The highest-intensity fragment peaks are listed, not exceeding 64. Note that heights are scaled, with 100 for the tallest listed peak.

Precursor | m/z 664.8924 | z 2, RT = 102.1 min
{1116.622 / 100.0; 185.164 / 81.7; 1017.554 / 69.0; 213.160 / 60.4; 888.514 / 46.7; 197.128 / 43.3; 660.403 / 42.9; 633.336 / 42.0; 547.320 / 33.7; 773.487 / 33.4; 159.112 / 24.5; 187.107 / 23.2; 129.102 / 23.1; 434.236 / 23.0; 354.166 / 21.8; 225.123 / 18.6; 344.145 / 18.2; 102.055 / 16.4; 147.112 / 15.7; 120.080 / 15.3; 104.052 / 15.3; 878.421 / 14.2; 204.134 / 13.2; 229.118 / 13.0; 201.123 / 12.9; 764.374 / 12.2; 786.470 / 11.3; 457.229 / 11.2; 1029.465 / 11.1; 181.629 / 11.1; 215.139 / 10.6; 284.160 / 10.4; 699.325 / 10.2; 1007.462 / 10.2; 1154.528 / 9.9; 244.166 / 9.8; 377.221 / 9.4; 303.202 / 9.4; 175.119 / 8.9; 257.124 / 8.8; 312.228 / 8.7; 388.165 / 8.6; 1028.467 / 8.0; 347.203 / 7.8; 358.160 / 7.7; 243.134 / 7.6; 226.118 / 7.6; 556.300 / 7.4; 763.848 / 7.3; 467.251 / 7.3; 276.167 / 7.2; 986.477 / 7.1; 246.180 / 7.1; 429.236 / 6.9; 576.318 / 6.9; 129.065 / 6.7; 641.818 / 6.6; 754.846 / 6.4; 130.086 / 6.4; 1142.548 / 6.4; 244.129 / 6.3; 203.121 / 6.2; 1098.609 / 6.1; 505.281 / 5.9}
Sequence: VIVEDIILSATR
P(correct): 99%
Elemental formula: C59H105N15O19 | Theoretical neutral mass: 1327.7711 Da | Error: -0.7 ppm | Matched intensity: 54% | Bonds covered: 10 of 11 | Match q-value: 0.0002 | Measured neutral mass: 1327.770 Da | Stretches of unproven order: V1-I2
Peak identities:
  102.06 immonium E
  175.12 y1+
  185.16 a2+
  201.12 internal LS
  213.16 b2+
  229.12 internal VE
  276.17 y2+
  312.23 b3+
  344.15 internal VED
  347.20 y3+
  358.16 internal EDI
  434.24 y4+
  457.23 internal IVED
  547.32 y5+
  556.30 b5+
  660.40 y6+
  773.49 y7+
  888.51 y8+
  1017.55 y9+
  1098.61 y10-H2O+
  1116.62 y10+

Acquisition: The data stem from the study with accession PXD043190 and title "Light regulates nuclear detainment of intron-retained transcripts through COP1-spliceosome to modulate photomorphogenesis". Sample organism: Arabidopsis thaliana. Experimental condition: genotype: DCS3 overexpression (HA tag); treatment: immunoprecipitation bait DCS3 (HA tag). Proteins were subjected to digestion with trypsin. The instrument was Orbitrap Fusion, and the fragmentation method was HCD.